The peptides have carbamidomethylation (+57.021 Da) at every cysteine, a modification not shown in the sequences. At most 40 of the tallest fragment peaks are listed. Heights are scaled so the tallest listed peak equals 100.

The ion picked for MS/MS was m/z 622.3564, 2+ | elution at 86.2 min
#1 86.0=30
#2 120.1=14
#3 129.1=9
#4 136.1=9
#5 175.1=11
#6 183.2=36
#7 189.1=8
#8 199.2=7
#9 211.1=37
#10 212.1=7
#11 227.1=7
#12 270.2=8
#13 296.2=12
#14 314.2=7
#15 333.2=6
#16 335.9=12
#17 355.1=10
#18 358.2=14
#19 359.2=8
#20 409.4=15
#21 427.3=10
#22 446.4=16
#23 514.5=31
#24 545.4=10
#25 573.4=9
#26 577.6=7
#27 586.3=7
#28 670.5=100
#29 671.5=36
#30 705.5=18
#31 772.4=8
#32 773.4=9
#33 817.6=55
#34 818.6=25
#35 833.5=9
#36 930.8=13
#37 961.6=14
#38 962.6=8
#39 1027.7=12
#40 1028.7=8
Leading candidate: DTPLFPTALIR (99%)
Monoisotopic mass: 1242.6972 Da | Backbone bonds with an ion: 7 of 10 | Protein: Transmembrane protein (TGME49_262060, S8F4K5) | Measured neutral mass: 1242.698 Da | Residues whose order the peaks leave open: D1-T2, A8-I10
Fragment matches: 86.0 = imm L/I, 120.1 = imm F, 175.1 = y1+, 189.1 = a2+, 199.2 = b2-H2O+, 270.2 = y2-H2O+, 296.2 = b3-H2O+, 314.2 = b3+, 335.9 = y6++, 409.4 = y7++ or b4-H2O+, 427.3 = b4+, 514.5 = y9++, 573.4 = y5+, 670.5 = y6+, 671.5 = y6+ isotope, 772.4 = b7+, 817.6 = y7+, 818.6 = y7+ isotope, 930.8 = y8+, 1027.7 = y9+, 1028.7 = y9+ isotope

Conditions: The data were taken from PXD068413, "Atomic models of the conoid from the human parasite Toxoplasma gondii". Taxon: Toxoplasma gondii. Proteolysis: trypsin. Instrument of acquisition: Orbitrap Eclipse. Fragment m/z values are accurate only to about 0.5.